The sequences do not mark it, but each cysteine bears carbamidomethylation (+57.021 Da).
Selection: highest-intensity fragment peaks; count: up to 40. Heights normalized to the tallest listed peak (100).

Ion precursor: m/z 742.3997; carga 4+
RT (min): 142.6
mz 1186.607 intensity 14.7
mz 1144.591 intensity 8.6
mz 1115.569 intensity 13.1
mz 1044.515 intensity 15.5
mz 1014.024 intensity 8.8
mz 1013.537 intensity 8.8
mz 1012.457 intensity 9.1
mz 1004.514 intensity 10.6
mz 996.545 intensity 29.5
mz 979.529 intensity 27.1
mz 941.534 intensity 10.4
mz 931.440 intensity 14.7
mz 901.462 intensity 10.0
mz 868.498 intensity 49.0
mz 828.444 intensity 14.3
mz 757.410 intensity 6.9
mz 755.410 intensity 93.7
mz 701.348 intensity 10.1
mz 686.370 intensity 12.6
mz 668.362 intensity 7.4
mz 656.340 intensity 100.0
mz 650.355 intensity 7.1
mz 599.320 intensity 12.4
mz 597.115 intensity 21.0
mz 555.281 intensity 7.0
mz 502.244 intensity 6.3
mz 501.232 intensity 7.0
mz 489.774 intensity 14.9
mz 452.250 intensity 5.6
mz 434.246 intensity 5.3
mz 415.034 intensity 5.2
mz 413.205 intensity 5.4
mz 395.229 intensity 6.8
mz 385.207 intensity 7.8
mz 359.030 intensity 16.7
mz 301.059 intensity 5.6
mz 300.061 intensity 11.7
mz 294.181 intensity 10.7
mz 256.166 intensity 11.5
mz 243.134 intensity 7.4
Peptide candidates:
  AALESTLAAITESLKEGDAVQLVGFGTFK - 0.99
Modifications: none; Calculated monoisotopic mass: 2965.5648 Da; Intensity explained: 71%; Organism: Salmonella typhimurium; Measured neutral mass: 2965.570 Da
Fragment matches:
internal LE 243.134
b3+ 256.166
y2+ 294.181
b4+ 385.207
y3+ 395.229
y4-H2O+ 434.246
y4+ 452.250
y9-H2O++ 489.774
b6-H2O+ 555.281
y5+ 599.320
y6+ 656.340
b7-H2O+ 668.362
b7+ 686.370
y7+ 755.410
b8+ 757.410
b9+ 828.444
y8+ 868.498
b10+ 941.534
y9-NH3+ 979.529
y9+ 996.545
y19-H2O++ 1004.514
y19++ 1013.537

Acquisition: Organism(s): Salmonella enterica subsp. enterica serovar Typhimurium str. 14028S. The study examines how Salmonella Typhimurium adapts its proteome to growth outside the host, combining nutrient-rich (LB) or minimal (PCN) medium with growth temperatures from 8 °C to 37 °C. Whole-cell lysates of wild-type cultures at late-log phase were analysed by label-free quantification, with three biological replicates per condition. Each lower temperature was compared with 37 °C in the same medium. The sample: strain: 14028s (NCTC 12023); genotype: wild type; material: whole cell lysate; treatment: growth temperature 20 °C; medium: LB medium. Protein digestion was performed with trypsin. Spectrometer: Q Exactive.